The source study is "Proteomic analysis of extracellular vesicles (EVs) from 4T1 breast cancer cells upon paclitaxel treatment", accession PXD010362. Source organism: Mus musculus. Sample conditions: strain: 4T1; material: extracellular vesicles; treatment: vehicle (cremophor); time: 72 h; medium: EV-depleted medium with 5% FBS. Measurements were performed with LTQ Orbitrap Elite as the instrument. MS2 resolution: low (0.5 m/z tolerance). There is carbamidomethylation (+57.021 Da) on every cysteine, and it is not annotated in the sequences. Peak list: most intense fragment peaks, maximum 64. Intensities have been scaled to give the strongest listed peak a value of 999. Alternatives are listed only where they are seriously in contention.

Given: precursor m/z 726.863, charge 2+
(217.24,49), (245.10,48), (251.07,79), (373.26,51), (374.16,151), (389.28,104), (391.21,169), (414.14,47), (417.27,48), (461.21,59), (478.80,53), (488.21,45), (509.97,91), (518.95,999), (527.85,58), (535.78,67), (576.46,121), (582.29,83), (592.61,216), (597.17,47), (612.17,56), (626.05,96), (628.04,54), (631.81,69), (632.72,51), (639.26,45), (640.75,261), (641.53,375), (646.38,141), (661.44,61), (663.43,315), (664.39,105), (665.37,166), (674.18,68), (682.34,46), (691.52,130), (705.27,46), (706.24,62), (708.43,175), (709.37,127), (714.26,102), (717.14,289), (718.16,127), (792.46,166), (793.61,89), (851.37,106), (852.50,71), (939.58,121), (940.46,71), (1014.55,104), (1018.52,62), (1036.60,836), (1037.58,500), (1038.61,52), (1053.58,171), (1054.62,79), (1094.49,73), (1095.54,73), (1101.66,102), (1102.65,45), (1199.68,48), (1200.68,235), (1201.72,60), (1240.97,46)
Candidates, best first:
- [-17.0265]-QSAFPFESGKPFK | high
Mods: ammonia loss on the N-terminus
Chemical formula: C70H97N15O19
Theoretical neutral mass: 1451.7085 Da
Explained intensity: 52%
Cleavages seen: 8 of 12
From protein: Galectin-3 (Lgals3, P16110)
Organism: Mus musculus
Neutral mass: 1451.711 Da
Peak assignments: 373.26 y3-H2O, 374.16 y3-NH3, 389.28 a4, 391.21 y3, 417.27 b4, 509.97 y9-H2O 2+, 518.95 y9 2+, 576.46 y5, 592.61 y10 2+, 628.04 y11 2+, 646.38 y6-NH3, 661.44 b6, 663.43 y6, 664.39 y6 isotope, 792.46 y7, 793.61 y7 isotope, 939.58 y8, 940.46 y8 isotope, 1018.52 y9-H2O, 1036.60 y9, 1037.58 y9 isotope